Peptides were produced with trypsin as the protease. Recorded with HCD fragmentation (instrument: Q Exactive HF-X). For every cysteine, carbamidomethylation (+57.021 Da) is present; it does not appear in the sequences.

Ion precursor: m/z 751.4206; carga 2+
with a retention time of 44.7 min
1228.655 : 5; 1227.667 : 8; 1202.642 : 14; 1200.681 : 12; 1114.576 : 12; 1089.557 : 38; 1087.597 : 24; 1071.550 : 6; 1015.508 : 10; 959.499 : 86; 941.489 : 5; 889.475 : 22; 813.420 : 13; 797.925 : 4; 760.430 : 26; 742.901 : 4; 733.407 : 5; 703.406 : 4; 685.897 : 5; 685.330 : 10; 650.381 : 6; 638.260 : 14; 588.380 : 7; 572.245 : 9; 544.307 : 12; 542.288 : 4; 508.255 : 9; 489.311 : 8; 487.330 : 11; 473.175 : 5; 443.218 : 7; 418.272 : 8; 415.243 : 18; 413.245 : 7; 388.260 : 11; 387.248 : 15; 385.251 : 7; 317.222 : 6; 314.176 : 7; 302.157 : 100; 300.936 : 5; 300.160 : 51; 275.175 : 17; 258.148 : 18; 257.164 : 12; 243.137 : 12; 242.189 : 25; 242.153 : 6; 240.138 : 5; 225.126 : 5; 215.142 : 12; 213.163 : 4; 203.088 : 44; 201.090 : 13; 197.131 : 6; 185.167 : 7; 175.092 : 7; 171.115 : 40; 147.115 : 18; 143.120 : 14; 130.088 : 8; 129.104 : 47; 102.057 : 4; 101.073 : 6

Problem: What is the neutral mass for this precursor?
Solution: In daltons, 1500.827, from (m/z − 1.00728) × 2.

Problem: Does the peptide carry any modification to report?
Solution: None.

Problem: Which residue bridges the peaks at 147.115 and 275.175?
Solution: Gap 128.060: glutamine (Q), residue mass 128.059.

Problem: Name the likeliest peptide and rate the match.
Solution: MAVIKPEMDVIQK - 0.99

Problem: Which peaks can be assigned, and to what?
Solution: b3 at 302.157; y8 at 959.499; y1-H2O at 129.104; b2 at 203.088; int(IK) at 242.189; y9 at 1087.597; y2-NH3 at 258.148; b4 at 415.243; y1 at 147.115; y2 at 275.175; a4 at 387.248; b10 at 1114.576; y9++ at 544.307; y10 at 1200.681; y2-H2O at 257.164; y3 at 388.260; y4 at 487.330; b9 at 1015.508; int(PEMDVI) at 685.330; int(PEMDV) at 572.245; b9++ at 508.255; y1-NH3 at 130.088; b11 at 1227.667; a2 at 175.092; int(VI-CO) at 185.167; Q immonium at 101.073; int(IQ) at 242.153; y11++ at 650.381; y8-H2O at 941.489; int(PEMD) at 473.175; y12++ at 685.897; y6 at 733.407; E immonium at 102.057; prec-NH3++ at 742.901; int(VI) at 213.163
Apparently also in the isolation window: VAEIEAEGDVATGIK (2+), giving b2 at 171.115; b3 at 300.160; y3 at 317.222; b4 at 413.245; y4 at 418.272; y5 at 489.311; b5 at 542.288; y6 at 588.380; y7 at 703.406; y8 at 760.430; y9 at 889.475; y11 at 1089.557; y12 at 1202.642